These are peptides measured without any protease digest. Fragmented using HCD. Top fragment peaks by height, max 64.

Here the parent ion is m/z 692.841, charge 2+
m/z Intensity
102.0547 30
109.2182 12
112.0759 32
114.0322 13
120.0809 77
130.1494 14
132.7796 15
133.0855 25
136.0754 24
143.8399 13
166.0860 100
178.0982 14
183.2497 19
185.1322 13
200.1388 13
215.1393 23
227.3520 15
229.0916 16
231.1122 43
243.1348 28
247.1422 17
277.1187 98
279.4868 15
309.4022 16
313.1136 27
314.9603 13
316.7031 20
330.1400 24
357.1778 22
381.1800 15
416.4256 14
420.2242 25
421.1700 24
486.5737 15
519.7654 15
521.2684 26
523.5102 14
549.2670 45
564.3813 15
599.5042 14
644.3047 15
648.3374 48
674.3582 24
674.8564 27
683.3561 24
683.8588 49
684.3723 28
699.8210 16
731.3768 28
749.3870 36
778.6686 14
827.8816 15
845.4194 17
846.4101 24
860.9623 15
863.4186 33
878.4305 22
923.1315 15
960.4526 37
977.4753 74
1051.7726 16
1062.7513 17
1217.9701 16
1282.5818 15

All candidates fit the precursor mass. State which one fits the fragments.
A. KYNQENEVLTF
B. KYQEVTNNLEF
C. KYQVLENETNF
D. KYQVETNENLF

B
Compare the matched b and y ions: 1 for A, 7 for B, 3 for C and 5 for D.

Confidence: 99%
Identified fragments: 166.0860 (y1) | 277.1187 (y2-H2O) | 120.0809 (F immonium) | 977.4753 (b8) | 648.3374 (b5) | 549.2670 (b4) | 960.4526 (b8-NH3) | 749.3870 (b6) | 863.4186 (b7) | 102.0547 (E immonium) | 243.1348 (internal LE) | 731.3768 (b6-H2O) | 521.2684 (a4) | 420.2242 (b3) | 421.1700 (internal YQE) | 136.0754 (Y immonium) | 846.4101 (b7-NH3) | 330.1400 (internal TNN) | 215.1393 (internal LE-CO) | 357.1778 (internal QEV) | 845.4194 (b7-H2O) | 229.0916 (internal NN)